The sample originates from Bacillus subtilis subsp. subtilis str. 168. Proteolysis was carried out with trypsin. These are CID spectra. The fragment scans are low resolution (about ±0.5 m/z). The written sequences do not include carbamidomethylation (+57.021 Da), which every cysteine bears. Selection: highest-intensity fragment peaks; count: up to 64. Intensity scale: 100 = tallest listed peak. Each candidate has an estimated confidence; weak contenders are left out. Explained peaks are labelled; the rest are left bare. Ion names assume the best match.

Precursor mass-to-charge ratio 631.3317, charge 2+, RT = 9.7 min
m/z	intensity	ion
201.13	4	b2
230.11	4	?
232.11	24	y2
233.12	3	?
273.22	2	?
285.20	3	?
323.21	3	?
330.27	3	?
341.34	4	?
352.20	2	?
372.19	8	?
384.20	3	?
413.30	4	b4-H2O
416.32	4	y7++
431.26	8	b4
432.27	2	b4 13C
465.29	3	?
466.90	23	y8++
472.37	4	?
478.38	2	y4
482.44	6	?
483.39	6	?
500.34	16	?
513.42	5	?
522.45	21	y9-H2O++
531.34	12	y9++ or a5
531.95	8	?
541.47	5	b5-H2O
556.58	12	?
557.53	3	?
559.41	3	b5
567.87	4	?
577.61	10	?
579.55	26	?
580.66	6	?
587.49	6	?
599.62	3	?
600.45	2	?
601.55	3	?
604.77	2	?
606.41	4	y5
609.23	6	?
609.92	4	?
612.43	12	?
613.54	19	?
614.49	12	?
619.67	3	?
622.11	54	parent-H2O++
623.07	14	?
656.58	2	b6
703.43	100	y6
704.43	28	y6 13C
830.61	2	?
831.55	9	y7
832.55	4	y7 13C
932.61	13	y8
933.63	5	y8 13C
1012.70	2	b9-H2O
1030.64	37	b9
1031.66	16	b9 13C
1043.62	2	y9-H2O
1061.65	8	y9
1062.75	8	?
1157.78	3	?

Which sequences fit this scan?
#1 TVETKPKMDGR, very high, 99%

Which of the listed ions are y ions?
y2, y4, y5, y6, y7, y8 and y9.

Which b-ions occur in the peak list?
b2, b4, b5, b6 and b9.